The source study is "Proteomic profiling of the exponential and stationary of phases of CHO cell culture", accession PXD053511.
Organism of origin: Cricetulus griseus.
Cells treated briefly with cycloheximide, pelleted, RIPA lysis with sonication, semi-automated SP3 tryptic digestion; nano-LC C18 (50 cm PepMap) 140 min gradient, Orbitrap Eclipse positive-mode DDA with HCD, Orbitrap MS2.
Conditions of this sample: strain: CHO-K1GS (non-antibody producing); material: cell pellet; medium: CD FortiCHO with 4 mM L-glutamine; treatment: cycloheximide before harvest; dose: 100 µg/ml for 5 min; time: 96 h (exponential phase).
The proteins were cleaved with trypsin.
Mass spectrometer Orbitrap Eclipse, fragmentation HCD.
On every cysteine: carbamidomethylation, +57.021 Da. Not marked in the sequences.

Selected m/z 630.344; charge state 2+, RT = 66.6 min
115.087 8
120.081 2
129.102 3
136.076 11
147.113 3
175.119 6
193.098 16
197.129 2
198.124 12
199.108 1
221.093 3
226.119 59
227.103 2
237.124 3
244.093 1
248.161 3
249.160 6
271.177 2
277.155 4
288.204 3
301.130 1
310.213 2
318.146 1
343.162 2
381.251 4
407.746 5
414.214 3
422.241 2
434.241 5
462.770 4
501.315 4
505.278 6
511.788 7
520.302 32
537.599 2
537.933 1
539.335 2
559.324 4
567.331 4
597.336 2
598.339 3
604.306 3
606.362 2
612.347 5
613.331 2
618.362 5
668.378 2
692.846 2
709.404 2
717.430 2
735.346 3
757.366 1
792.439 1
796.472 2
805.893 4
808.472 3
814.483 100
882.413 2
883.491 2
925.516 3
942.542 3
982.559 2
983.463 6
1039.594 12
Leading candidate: GYPQPVIAWTK [99%]
Modified residues: none | Formula: C61H90N14O15 | Calculated monoisotopic mass: 1258.6710 Da | Explained intensity: 75% | Cleavages seen: 9 of 10 | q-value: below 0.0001 | Taxon: Cricetulus griseus | Neutral mass: 1258.673 Da | Order not fixed by the main ion series: G1-Y2
Ions assigned: 147.113 is y1; 248.161 is y2; 434.241 is y3; 505.278 is y4; 618.362 is y5; 717.430 is y6; 814.483 is y7; 407.746 is y7^2+; 942.542 is y8; 1039.594 is y9; 520.302 is y9^2+; 221.093 is b2; 318.146 is b3; 129.102 is y1-18; 796.472 is y7-18; 925.516 is y8-17; 462.770 is y8-18^2+; 511.788 is y9-17^2+; 193.098 is a2; 197.129 is PV internal; 198.124 is PQ-28 internal; 226.119 is PQ internal; 310.213 is PVI internal; 381.251 is PVIA internal; 422.241 is PQPV internal; 567.331 is PVIAW internal; 606.362 is PQPVIA internal; 668.378 is PVIAWT internal; 136.076 is imm Y